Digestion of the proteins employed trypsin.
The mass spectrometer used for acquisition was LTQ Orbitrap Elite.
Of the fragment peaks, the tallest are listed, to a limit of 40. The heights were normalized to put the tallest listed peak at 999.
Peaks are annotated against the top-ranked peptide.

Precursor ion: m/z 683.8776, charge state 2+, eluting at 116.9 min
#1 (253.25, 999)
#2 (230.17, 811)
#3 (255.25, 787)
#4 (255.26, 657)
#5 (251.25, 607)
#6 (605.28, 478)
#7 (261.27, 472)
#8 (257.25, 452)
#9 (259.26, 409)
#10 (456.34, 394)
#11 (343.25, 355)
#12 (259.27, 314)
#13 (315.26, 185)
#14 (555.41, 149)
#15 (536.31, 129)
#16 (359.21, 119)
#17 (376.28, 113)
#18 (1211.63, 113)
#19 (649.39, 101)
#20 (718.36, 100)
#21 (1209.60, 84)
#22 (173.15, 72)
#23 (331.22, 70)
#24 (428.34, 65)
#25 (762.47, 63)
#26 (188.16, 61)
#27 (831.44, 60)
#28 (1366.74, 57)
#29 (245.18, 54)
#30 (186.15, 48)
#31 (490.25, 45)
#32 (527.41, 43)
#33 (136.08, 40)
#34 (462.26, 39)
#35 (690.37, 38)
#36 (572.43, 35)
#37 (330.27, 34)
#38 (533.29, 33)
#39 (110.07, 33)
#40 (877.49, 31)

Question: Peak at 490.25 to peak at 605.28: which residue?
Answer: Observed 115.03, residue mass 115.03, matched to aspartate (D).

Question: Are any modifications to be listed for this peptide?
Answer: Yes. To report: a TMT 6/10/11-plex tag on the N-terminus, carbamidomethylation on C6 and a TMT 6/10/11-plex tag on K7.

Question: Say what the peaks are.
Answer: 230.17 [whole tag], 605.28 [b3], 536.31 [y2], 359.21 [b1], 376.28 [y1], 649.39 [y3], 718.36 [b4], 331.22 [a1], 762.47 [y4], 831.44 [b5], 1366.74 [prec], 490.25 [b2], 462.26 [a2], 690.37 [a4], 877.49 [y5]

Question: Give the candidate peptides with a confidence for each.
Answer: [+229.1629]-EMDILC[+57.0215]K[+229.1629] [99%]

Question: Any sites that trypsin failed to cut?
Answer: Count: 0.